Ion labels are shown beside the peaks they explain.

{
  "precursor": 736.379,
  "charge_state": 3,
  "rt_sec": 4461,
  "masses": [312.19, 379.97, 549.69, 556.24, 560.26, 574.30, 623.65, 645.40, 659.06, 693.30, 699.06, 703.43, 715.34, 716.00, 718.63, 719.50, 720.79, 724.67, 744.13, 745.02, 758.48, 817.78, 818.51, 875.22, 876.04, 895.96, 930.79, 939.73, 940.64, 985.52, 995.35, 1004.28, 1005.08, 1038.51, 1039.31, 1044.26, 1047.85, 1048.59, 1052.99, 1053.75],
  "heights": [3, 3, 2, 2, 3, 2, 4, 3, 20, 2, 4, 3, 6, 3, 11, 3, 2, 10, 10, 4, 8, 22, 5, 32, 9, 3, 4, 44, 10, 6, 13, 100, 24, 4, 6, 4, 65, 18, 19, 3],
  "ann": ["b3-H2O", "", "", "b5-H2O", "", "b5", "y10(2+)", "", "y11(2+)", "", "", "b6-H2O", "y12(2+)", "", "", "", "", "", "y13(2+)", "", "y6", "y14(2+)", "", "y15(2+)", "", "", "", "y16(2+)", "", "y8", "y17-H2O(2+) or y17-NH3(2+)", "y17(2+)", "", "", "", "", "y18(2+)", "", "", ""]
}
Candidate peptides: {"LSEEDFGIAFINLPEEQKK": "secure"}
Modified residues: none | Chemical formula: C100H155N23O33 | Bond coverage: 11 of 18 | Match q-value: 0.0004 | Protein: Uncharacterized protein (SAMN02745229_04124, A0A1M6GQI3) | Position in protein: 277-295 | Measured neutral mass: 2206.115 Da

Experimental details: The digesting enzyme was trypsin. Precursor fragmentation: CID. Fragment masses are of low resolution, good to about 0.5 m/z.